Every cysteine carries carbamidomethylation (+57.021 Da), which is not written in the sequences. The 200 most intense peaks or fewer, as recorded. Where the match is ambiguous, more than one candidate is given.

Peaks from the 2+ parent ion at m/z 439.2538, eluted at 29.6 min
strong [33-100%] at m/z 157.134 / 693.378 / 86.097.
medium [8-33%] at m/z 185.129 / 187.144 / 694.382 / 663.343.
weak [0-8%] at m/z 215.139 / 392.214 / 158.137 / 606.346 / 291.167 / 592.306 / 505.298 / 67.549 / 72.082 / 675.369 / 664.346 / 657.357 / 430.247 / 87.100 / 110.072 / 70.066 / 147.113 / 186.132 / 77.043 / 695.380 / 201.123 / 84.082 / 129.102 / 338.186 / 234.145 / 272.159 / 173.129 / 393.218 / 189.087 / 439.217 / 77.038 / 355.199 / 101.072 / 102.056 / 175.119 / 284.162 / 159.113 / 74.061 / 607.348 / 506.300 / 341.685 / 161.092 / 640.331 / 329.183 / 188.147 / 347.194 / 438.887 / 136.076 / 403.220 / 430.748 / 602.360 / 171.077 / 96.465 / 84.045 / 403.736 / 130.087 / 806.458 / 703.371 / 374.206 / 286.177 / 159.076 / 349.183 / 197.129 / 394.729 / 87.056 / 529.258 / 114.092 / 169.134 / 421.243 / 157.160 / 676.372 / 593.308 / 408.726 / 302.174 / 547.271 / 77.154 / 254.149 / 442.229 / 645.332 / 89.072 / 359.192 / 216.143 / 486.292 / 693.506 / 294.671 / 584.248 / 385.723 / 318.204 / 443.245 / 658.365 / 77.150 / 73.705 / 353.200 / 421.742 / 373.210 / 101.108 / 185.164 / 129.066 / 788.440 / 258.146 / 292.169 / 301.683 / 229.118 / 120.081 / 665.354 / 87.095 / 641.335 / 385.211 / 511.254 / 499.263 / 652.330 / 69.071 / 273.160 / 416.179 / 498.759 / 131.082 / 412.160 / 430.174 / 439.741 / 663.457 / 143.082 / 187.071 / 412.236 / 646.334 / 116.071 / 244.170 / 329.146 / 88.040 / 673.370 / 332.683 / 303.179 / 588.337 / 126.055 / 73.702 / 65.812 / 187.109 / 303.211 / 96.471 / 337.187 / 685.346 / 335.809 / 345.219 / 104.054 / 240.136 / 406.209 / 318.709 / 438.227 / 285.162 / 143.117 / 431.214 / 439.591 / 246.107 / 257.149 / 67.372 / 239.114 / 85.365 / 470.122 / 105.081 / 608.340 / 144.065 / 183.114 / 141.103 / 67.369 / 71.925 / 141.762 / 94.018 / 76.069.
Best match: AISTITGSK
Assignment confidence: 99%
Calculated mass: 876.4916 Da
Share of listed intensity explained: 81%
Bonds covered: 8 of 8
Protein: Prohibitin (WBGene00094721, A0A2A6BV29)
Neutral mass: 876.493 Da
Order not fixed by the main ion series: none
What each peak is: 74.061 (immonium T), 84.082 (immonium K-NH3), 86.097 (immonium L/I), 87.100 (immonium L/I iso1), 101.108 (immonium K), 129.102 (y1-H2O), 130.087 (y1-NH3), 131.082 (internal TG-CO), 147.113 (y1), 157.134 (a2), 158.137 (a2 iso1), 159.076 (internal TG), 161.092 (internal ST-CO), 171.077 (internal ST-H2O), 173.129 (internal IS-CO), 183.114 (internal IS-H2O), 185.129 (b2), 186.132 (b2 iso1), 187.144 (internal TI-CO), 188.147 (internal TI-CO iso1), 189.087 (internal ST), 197.129 (internal TI-H2O), 201.123 (internal IS), 215.139 (internal TI), 216.143 (internal TI iso1), 234.145 (y2), 246.107 (internal TGS), 254.149 (b3-H2O), 272.159 (b3), 273.160 (b3 iso1), 291.167 (y3), 292.169 (y3 iso1), 294.671 (y6-H2O^2), 338.186 (y7-H2O^2), 347.194 (y7^2), 355.199 (b4-H2O), 359.192 (internal ITGS), 373.210 (b4), 374.206 (y4-H2O), 392.214 (y4), 393.218 (y4 iso1), 394.729 (y8-H2O^2), 403.220 (internal STIT), 403.736 (y8^2), 430.247 (parent-H2O^2), 430.748 (parent-H2O^2 iso1), 486.292 (b5), 505.298 (y5), 506.300 (y5 iso1), 588.337 (y6-H2O), 606.346 (y6), 607.348 (y6 iso1), 675.369 (y7-H2O), 676.372 (y7-H2O iso1), 693.378 (y7), 694.382 (y7 iso1), 695.380 (y7 iso2), 806.458 (y8)

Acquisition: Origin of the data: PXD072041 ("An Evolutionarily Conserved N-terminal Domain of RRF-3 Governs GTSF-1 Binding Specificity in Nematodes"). Species listed for the study: Caenorhabditis briggsae and Pristionchus pacificus. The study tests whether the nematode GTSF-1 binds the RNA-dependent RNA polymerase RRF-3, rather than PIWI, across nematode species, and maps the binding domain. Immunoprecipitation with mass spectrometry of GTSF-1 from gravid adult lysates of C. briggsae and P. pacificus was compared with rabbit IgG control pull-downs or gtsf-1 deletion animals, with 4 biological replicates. The sample: material: whole animals (gravid adults); genotype: wild type; treatment: IgG control (rabbit IgG); time: adult; extract: immunoprecipitation. enzyme=trypsin. Instrument used: Q Exactive Plus. Fragmentation used: HCD.